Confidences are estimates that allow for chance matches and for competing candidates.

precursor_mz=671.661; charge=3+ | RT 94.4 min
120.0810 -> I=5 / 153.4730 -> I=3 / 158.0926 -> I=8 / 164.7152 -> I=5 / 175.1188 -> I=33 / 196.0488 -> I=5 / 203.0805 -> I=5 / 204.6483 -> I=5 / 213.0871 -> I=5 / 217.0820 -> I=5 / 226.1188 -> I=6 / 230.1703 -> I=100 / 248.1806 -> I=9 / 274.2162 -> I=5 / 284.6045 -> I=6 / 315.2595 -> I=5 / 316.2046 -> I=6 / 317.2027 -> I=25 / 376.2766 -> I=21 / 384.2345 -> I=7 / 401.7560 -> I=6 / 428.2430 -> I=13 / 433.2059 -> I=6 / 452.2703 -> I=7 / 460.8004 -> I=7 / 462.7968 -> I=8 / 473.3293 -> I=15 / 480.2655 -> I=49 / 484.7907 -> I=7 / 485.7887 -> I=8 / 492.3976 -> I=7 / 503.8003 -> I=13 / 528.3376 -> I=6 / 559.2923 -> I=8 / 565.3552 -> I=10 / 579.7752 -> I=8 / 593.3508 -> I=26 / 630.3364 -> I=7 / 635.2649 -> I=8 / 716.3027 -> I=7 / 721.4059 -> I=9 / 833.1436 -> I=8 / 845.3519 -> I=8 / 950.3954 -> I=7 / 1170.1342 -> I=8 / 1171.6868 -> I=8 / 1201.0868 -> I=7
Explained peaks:
y1-NH3	158.0926
y1	175.1188
whole tag	230.1703
b1	317.2027
y3	433.2059
a2	452.2703
b2	480.2655
a3	565.3552
b3	593.3508
y5	635.2649
b4	721.4059
y8	950.3954
Putative IDs:
1. [+229.1629]-SYIQEVGGSEVSDEER (99%)
Modified residues: a TMT 6/10/11-plex tag on the N-terminus
Explained intensity: 52%
Cleavages seen: 8 of 15
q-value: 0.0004
Precursor neutral mass: 2011.961 Da

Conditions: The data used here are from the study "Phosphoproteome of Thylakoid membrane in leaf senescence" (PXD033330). Sample from Arabidopsis thaliana. Conditions of this sample: material: leaf thylakoid membrane; extract: phosphopeptides (Fe3+-NTA IMAC enrichment); fraction: 03. Protease used: trypsin. Instrument used: Q Exactive.